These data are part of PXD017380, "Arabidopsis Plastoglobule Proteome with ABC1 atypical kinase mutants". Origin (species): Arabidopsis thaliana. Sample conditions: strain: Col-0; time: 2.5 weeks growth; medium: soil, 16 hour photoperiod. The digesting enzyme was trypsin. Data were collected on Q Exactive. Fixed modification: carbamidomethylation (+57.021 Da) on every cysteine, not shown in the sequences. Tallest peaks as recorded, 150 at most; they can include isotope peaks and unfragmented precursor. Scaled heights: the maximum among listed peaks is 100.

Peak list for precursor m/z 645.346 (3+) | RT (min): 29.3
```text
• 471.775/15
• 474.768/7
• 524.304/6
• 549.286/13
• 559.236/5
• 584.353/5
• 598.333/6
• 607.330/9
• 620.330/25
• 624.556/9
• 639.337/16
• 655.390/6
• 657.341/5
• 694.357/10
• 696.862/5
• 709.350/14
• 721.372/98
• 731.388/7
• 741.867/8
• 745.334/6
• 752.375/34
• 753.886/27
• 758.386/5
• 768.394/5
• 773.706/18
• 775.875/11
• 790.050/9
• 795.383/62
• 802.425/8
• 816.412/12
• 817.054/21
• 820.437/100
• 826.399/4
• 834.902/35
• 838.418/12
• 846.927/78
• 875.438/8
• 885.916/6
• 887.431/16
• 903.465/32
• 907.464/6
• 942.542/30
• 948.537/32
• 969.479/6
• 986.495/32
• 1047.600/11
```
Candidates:
  KIWNDTEVKVTATCIR - firm
PTMs: only the fixed ones
Explained intensity: 59%
Bond coverage: 12 of 15
Residues whose order the peaks leave open: T13-R16
Marked peaks:
ion	m/z
y_4	549.286
y_5	620.330
y_6	721.372
y_7	820.437
y_8	948.537
y_8++	474.768
y_9	1047.600
y_9++	524.304
y_12++	696.862
y_13++	753.886
y_14++	846.927
y_15++	903.465
b_5	657.341
b_6	758.386
b_7	887.431
b_8	986.495
b_10++	607.330
y_7-H2O	802.425
y_14-NH3++	838.418
b_8-NH3	969.479
b_10-H2O++	598.333